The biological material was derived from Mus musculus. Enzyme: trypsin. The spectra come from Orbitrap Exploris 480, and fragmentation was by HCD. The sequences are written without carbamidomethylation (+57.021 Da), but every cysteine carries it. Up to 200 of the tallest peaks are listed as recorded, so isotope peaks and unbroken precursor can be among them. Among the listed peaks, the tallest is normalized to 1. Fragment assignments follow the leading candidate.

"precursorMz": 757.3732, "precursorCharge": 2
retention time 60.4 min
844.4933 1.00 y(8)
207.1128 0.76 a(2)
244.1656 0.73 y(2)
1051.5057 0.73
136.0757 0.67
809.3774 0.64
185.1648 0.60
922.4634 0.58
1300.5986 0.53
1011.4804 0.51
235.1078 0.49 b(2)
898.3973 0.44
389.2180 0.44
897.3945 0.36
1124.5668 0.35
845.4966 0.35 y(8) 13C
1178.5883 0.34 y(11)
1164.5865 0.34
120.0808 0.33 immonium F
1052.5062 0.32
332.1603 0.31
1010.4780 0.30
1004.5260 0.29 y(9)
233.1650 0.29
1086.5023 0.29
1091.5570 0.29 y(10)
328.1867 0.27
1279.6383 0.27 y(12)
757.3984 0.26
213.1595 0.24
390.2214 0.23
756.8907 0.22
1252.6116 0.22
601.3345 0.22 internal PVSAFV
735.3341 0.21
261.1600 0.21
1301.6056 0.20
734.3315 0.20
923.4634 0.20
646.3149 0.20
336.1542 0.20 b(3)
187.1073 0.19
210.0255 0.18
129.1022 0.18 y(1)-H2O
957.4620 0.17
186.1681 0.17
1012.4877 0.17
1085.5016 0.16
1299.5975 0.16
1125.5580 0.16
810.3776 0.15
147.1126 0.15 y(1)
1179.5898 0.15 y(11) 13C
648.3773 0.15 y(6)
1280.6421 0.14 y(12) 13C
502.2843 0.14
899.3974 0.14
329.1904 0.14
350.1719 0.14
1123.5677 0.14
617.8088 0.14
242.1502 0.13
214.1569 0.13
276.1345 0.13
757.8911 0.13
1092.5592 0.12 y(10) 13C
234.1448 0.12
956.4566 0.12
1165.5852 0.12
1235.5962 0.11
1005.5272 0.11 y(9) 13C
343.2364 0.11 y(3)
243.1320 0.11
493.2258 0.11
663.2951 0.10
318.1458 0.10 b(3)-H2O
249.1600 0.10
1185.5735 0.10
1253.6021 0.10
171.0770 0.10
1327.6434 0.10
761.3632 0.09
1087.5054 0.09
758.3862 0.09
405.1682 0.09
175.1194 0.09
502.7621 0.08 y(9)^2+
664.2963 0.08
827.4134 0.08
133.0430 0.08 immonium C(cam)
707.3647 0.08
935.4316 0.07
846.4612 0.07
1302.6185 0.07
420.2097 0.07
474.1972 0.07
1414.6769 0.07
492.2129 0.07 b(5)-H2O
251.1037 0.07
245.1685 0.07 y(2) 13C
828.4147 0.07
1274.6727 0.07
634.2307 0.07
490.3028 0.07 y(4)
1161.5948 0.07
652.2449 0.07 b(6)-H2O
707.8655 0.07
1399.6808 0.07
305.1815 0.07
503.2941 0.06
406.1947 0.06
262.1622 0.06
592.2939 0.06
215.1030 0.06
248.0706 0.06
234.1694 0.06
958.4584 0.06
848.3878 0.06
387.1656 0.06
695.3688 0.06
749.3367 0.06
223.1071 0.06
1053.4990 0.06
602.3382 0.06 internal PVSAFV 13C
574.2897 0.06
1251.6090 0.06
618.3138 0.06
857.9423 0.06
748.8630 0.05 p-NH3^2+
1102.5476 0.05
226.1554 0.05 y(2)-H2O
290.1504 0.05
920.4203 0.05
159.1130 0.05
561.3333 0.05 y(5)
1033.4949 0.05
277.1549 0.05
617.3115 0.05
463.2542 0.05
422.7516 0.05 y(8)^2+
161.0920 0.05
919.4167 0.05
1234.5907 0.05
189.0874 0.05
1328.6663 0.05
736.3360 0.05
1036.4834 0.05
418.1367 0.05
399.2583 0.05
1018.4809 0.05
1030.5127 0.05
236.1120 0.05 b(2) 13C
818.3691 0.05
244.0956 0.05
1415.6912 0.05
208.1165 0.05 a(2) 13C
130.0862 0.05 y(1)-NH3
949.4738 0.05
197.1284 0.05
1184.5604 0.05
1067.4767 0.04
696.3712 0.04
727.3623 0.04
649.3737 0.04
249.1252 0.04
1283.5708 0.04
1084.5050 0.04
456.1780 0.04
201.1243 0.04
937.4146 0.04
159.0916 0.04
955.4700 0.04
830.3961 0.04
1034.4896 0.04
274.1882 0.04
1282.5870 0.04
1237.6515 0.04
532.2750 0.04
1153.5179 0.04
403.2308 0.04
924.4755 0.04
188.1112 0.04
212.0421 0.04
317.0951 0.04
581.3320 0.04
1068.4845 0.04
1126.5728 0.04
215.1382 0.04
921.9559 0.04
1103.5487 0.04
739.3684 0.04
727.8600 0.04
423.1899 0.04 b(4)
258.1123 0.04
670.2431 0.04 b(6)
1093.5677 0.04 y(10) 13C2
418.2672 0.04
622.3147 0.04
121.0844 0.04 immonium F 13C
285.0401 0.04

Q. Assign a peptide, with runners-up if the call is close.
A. {"SFTSSCPVSAFVPK": "99%"}
Likely co-fragmented peptide: IFQILYANEGESK (2+, m/z 756.39): y(2) 234.1448, b(2) 261.1600, b(3) 389.2180, y(4) 420.2097, y(6) 663.2951, y(7) 734.3315, y(8) 897.3945, y(9) 1010.4780, y(10) 1123.5677